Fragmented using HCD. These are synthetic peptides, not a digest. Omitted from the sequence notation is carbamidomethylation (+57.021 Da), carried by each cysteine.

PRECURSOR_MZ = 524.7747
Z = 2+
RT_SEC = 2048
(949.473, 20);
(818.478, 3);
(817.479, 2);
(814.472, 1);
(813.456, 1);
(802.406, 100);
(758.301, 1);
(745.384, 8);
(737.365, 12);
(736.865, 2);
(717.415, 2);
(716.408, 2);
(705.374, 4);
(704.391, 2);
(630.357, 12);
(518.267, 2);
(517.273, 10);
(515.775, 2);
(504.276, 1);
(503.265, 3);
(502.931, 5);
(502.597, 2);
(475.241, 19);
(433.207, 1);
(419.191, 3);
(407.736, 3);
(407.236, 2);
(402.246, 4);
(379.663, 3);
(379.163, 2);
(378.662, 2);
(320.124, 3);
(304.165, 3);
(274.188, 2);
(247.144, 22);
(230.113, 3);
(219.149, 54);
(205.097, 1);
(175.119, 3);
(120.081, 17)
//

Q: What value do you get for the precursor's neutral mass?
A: Applying (m/z − 1.00728) × 2 yields 1047.535 Da.

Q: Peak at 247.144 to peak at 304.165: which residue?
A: Subtraction gives 57.021, which matches the residue mass of glycine (G) (57.021).

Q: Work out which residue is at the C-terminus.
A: It is arginine (R).

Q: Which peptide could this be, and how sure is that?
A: VFGDLDQVR, confident

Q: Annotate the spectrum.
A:
| m/z | ion |
|---|---|
| 120.081 | immonium F |
| 175.119 | y1 |
| 205.097 | int. FG |
| 219.149 | a2 |
| 247.144 | b2 |
| 274.188 | y2 |
| 304.165 | b3 |
| 320.124 | int. FGD |
| 402.246 | y3 |
| 419.191 | b4 |
| 433.207 | int. FGDL |
| 475.241 | y8^2 |
| 517.273 | y4 |
| 630.357 | y5 |
| 745.384 | y6 |
| 802.406 | y7 |
| 949.473 | y8 |